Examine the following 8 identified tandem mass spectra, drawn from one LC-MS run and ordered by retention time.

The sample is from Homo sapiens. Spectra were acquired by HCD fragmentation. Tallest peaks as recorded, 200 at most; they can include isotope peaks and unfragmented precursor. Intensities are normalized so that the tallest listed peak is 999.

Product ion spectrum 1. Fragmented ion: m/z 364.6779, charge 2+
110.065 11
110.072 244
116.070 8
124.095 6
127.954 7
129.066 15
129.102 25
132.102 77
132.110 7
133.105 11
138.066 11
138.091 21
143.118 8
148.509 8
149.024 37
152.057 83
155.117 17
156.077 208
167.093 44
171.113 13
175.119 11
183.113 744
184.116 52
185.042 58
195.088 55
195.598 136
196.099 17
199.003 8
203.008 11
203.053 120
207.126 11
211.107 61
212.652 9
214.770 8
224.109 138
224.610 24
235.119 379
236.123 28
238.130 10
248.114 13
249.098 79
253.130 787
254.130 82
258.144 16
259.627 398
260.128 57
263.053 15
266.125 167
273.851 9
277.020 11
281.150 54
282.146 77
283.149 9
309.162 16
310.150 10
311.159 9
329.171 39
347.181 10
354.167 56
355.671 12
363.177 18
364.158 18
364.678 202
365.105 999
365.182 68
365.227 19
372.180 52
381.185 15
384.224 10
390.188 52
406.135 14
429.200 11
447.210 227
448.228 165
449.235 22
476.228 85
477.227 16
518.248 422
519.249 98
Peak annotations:
110.072,imm H
129.066,int AG
138.066,y1-H2O
143.118,int VA-CO
156.077,y1
167.093,int GH-CO
171.113,int VA
183.113,a2
184.116,a2 iso1
195.088,int GH
211.107,b2
224.109,y4 2+
224.610,y4 2+ iso1
235.119,y2-H2O
236.123,y2-H2O iso1
253.130,y2
254.130,y2 iso1
259.627,y5 2+
260.128,y5 2+ iso1
266.125,int AGH
282.146,b3
283.149,b3 iso1
309.162,y6 2+
355.671,prec-H2O 2+
363.177,int AGHP
364.678,prec 2+
365.182,prec 2+ iso1
372.180,y3-H2O
390.188,y3
429.200,y4-H2O
447.210,y4
448.228,a5
449.235,a5 iso1
476.228,b5
477.227,b5 iso1
518.248,y5
519.249,y5 iso1
Likeliest peptide: (pyro)-QVAGHPH, very strong
Mass error: +1.5 ppm | Intensity explained: 71% | Species: Homo sapiens | Observed mass: 727.341 Da

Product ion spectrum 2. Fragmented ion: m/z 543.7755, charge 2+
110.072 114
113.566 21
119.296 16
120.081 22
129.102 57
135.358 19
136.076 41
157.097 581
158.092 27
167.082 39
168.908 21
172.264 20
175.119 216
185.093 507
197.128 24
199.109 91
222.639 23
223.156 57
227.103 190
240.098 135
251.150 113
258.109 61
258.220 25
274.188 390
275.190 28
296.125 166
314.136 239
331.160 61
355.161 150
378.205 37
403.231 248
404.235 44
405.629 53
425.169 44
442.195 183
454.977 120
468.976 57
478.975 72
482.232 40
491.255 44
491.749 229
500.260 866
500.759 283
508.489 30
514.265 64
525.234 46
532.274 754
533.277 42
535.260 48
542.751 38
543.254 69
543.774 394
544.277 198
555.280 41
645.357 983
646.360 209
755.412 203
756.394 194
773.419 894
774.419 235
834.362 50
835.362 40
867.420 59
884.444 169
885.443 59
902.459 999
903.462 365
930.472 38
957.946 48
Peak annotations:
157.097,a2
158.092,y1-NH3
167.082,b2-H2O
175.119,y1
185.093,b2
199.109,int PE-CO
227.103,int PE
240.098,int EQ-H2O
258.109,int EQ
274.188,y2
275.190,y2 iso1
296.125,b3-H2O
314.136,b3
355.161,int PEQ
378.205,y6-H2O 2+
403.231,y3
404.235,y3 iso1
425.169,b4-NH3
442.195,b4
491.255,y8-H2O 2+
491.749,y8-NH3 2+
500.260,y8 2+
500.759,y8 2+ iso1
514.265,y4-H2O
532.274,y4
533.277,y4 iso1
535.260,prec-NH3 2+
543.774,prec 2+
544.277,prec 2+ iso1
555.280,b5
645.357,y5
646.360,y5 iso1
755.412,y6-H2O
756.394,y6-NH3
773.419,y6
774.419,y6 iso1
884.444,y7-H2O
885.443,y7-H2O iso1
902.459,y7
903.462,y7 iso1
Likeliest peptide: SPEQLEEVR, very strong
Mass error: +1.1 ppm | Intensity explained: 88% | Species: Homo sapiens | Observed mass: 1085.536 Da

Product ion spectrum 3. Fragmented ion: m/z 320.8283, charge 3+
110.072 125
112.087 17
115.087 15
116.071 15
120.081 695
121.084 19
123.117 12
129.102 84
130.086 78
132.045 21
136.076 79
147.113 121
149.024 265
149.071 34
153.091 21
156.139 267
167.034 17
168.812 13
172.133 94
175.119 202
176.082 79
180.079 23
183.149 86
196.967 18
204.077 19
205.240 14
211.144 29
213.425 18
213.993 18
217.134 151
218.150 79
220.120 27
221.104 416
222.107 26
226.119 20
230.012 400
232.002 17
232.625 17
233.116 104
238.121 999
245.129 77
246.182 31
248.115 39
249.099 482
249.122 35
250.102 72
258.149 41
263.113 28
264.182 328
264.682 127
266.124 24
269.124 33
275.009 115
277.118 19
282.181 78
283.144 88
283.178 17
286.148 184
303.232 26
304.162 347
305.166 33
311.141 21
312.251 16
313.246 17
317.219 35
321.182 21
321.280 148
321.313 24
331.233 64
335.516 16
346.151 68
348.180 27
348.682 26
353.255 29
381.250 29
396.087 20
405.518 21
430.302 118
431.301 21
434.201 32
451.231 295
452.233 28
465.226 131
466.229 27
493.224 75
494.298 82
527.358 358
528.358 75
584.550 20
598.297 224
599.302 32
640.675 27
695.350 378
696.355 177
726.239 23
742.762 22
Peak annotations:
110.072,imm H
112.087,imm R-NH3
120.081,imm F
121.084,imm F iso1
175.119,y1
226.119,y3 2+
248.115,b2-H2O
249.099,b2-NH3
250.102,b2-NH3 iso1
266.124,b2
286.148,y2-H2O
304.162,y2
305.166,y2 iso1
346.151,b3-NH3
348.180,y5 2+
434.201,y3-NH3
451.231,y3
452.233,y3 iso1
493.224,b4-NH3
598.297,y4
599.302,y4 iso1
695.350,y5
696.355,y5 iso1
Likeliest peptide: QHPFFER, very strong
Mass error: +1.8 ppm | Intensity explained: 37% | Species: Homo sapiens | Observed mass: 959.463 Da

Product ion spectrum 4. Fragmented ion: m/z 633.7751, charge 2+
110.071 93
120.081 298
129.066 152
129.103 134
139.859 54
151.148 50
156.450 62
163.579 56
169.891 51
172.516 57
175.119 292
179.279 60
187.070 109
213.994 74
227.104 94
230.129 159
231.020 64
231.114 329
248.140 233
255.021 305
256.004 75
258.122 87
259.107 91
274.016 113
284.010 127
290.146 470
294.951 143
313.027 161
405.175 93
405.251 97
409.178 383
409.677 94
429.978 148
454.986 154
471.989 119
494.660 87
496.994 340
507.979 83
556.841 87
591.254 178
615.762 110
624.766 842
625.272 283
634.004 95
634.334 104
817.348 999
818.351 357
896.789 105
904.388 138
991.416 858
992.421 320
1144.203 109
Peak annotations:
120.081,imm F
175.119,y1
227.104,int PE
248.140,a2
258.122,b2-H2O
259.107,b2-NH3
290.146,y2
405.175,y3
409.178,y6 2+
409.677,y6 2+ iso1
591.254,y4
624.766,prec-H2O 2+
625.272,prec-H2O 2+ iso1
817.348,y6
818.351,y6 iso1
904.388,y7
991.416,y8
992.421,y8 iso1
Likeliest peptide: QFSSPEWDDR, very strong
Mass error: +3.4 ppm | Intensity explained: 60% | Species: Homo sapiens | Observed mass: 1265.536 Da

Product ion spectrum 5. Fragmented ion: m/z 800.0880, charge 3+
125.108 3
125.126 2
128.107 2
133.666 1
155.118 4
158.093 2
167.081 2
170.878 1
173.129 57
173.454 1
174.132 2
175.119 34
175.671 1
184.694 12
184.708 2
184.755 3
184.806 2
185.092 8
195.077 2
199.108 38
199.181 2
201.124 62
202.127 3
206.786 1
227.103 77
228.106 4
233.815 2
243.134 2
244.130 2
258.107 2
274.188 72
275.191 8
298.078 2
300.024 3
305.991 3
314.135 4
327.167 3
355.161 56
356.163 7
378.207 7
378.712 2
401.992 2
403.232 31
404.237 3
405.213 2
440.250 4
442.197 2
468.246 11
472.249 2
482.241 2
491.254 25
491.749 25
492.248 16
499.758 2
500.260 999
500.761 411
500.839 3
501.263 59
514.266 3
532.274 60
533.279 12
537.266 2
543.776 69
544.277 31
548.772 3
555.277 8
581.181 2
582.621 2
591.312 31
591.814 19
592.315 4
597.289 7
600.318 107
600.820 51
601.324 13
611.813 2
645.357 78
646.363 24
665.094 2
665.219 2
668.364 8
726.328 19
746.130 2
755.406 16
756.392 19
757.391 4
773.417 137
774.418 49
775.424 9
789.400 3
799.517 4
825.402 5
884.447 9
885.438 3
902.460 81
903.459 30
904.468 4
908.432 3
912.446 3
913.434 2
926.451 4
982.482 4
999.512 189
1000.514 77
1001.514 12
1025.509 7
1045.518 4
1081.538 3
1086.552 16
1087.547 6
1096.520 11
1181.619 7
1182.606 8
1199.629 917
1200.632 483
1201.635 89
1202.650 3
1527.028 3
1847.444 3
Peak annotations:
158.093,y1-NH3
167.081,int SP-H2O
173.129,int VT-CO
174.132,int VT-CO iso1
175.119,y1
185.092,int SP
199.108,int PE-CO
201.124,int VT
202.127,int VT iso1
227.103,int PE
228.106,int PE iso1
243.134,int LE
258.107,int EQ
274.188,y2
275.191,y2 iso1
314.135,int SPE
355.161,int PEQ
356.163,int PEQ iso1
378.207,y6-H2O 2+
378.712,y6-H2O 2+ iso1
403.232,y3
404.237,y3 iso1
442.197,int SPEQ
468.246,int PEQL
491.254,y8-H2O 2+
491.749,y8-NH3 2+
492.248,y8-NH3 2+ iso1
500.260,y8 2+
500.761,y8 2+ iso1
501.263,y8 2+ iso2
514.266,y4-H2O
532.274,y4
533.279,y4 iso1
543.776,y9 2+
544.277,y9 2+ iso1
597.289,int PEQLE
645.357,y5
646.363,y5 iso1
726.328,int PEQLEE
755.406,y6-H2O
756.392,y6-NH3
757.391,y6-NH3 iso1
773.417,y6
774.418,y6 iso1
775.424,y6 iso2
884.447,y7-H2O
885.438,y7-NH3
902.460,y7
903.459,y7 iso1
904.468,y7 iso2
982.482,y8-NH3
999.512,y8
1000.514,y8 iso1
1001.514,y8 iso2
1086.552,y9
1087.547,y9 iso1
Likeliest peptide: (ac)-VKIMEVTAERLSPEQLEEVR, strong
Mass error: -6.3 ppm | Intensity explained: 61% | Species: Homo sapiens | Observed mass: 2397.242 Da

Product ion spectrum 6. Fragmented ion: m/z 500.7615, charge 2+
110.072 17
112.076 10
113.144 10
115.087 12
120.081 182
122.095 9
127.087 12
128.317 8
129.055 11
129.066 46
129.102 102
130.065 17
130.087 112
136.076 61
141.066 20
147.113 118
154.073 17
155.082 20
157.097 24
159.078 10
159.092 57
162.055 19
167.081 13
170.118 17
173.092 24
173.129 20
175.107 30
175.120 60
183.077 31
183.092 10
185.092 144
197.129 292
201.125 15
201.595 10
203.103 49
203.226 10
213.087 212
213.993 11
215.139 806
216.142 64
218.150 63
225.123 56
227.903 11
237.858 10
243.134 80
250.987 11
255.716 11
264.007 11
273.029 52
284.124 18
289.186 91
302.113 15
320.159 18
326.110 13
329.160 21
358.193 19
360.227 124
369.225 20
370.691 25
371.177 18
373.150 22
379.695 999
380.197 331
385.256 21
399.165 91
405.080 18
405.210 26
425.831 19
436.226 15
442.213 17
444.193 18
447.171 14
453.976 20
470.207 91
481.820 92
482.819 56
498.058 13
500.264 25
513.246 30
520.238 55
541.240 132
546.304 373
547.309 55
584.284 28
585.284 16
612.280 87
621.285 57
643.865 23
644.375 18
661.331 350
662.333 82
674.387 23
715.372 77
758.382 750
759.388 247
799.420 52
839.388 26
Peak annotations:
129.102,y1-H2O
130.087,y1-NH3
147.113,y1
159.092,imm W
185.092,int PD-CO
201.125,y2-NH3
213.087,int PD
215.139,a2
216.142,a2 iso1
218.150,y2
225.123,b2-H2O
243.134,b2
289.186,y3
302.113,int DW
329.160,int WAA
360.227,y4
370.691,y7-H2O 2+
373.150,int DWA
379.695,y7 2+
380.197,y7 2+ iso1
399.165,int PDW
470.207,int PDWA
541.240,int PDWAA
546.304,y5
547.309,y5 iso1
612.280,int PDWAAA
661.331,y6
662.333,y6 iso1
758.382,y7
759.388,y7 iso1
Likeliest peptide: ELPDWAAAK, very strong
Mass error: +5.9 ppm | Intensity explained: 74% | Species: Homo sapiens | Observed mass: 999.508 Da

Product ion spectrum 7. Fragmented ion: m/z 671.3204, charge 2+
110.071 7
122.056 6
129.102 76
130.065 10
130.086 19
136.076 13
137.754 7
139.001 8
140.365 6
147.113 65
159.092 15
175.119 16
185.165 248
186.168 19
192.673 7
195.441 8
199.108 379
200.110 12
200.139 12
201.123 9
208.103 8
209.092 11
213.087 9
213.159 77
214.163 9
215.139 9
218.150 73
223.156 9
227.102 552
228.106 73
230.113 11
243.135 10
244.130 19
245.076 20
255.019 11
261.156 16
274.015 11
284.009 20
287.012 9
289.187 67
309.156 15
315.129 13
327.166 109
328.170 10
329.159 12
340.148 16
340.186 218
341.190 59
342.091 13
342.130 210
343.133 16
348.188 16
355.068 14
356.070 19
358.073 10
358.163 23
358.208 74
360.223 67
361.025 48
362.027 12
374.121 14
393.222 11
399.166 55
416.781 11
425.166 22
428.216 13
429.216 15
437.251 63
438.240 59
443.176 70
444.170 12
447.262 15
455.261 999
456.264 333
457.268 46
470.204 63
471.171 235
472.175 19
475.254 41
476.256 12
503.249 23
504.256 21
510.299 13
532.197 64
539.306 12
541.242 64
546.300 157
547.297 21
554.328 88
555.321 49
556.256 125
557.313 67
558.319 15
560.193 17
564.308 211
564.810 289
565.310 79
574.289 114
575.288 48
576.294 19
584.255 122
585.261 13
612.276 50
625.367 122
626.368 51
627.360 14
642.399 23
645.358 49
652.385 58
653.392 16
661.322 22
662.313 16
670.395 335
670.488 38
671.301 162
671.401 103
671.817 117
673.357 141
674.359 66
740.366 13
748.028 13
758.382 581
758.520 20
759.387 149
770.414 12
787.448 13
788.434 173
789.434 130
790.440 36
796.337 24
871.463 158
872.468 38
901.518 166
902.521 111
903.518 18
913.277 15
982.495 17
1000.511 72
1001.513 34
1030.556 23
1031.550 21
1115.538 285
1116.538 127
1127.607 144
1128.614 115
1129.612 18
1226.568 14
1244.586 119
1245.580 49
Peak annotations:
129.102,y1-H2O
130.086,y1-NH3
147.113,y1
159.092,imm W
199.108,a2
200.110,a2 iso1
200.139,y2-H2O
201.123,y2-NH3
209.092,b2-H2O
213.087,int PD
215.139,int EL-CO
218.150,y2
227.102,b2
228.106,b2 iso1
243.135,int EL
245.076,int ED
289.187,y3
329.159,int WAA
340.148,int DEL-H2O
340.186,int ELP
341.190,int ELP iso1
342.130,b3
343.133,b3 iso1
358.163,int DEL
360.223,y4
374.121,int EDE
399.166,int PDW
443.176,a4
470.204,int PDWA
471.171,b4
472.175,b4 iso1
541.242,int PDWAA
546.300,y5
584.255,b5
585.261,b5 iso1
612.276,int PDWAAA
661.322,y6
662.313,prec-H2O 2+
740.366,y7-H2O
758.382,y7
759.387,y7 iso1
796.337,b7
871.463,y8
872.468,y8 iso1
982.495,y9-H2O
1000.511,y9
1001.513,y9 iso1
1115.538,y10
1116.538,y10 iso1
1226.568,y11-H2O
1244.586,y11
1245.580,y11 iso1
Likeliest peptide: PEDELPDWAAAK, very strong
Mass error: +1.0 ppm | Intensity explained: 43% | Species: Homo sapiens | Observed mass: 1340.626 Da
Likely interfering peptide: LVPELYAVPPNK (2+), giving b2 213.159, y2 261.156, y3 358.208, y4 455.261, y5 554.328, y6 625.367, y7 788.434, y8 901.518, y9 1030.556, y10 1127.607

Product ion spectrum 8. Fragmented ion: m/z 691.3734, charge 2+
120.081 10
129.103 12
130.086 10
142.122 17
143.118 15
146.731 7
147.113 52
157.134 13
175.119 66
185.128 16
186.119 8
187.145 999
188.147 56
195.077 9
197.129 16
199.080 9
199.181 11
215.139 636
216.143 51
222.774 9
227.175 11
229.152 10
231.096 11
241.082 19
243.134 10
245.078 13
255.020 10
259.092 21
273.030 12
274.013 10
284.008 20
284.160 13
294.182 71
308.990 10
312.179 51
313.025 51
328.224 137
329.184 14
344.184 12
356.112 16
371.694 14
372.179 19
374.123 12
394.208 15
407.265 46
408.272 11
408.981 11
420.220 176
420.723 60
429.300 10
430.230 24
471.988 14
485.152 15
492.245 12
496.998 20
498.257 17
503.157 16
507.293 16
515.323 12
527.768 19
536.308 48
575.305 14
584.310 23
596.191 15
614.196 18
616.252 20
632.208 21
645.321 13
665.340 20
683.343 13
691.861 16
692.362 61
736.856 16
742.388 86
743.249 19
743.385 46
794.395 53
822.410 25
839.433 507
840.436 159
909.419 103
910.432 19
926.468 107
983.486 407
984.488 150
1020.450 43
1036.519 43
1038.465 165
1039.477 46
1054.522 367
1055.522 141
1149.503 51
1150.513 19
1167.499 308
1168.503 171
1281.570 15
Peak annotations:
120.081,imm F
157.134,int LA-CO
175.119,y1
185.128,int LA
187.145,a2
188.147,a2 iso1
197.129,b2-H2O
199.181,int LL-CO
215.139,b2
216.143,b2 iso1
227.175,int LL
312.179,y2
328.224,b3
329.184,int LAGS
420.220,y6 2+
420.723,y6 2+ iso1
492.245,y8 2+
498.257,y3
527.768,y9 2+
575.305,y10-H2O 2+
584.310,y10 2+
645.321,y4
742.388,y5
743.385,y5 iso1
822.410,y6-NH3
839.433,y6
840.436,y6 iso1
926.468,y7
983.486,y8
984.488,y8 iso1
1036.519,y9-H2O
1054.522,y9
1055.522,y9 iso1
Likeliest peptide: TLLAGSPPFWHR, very strong
Mass error: +1.4 ppm | Intensity explained: 69% | Observed mass: 1380.732 Da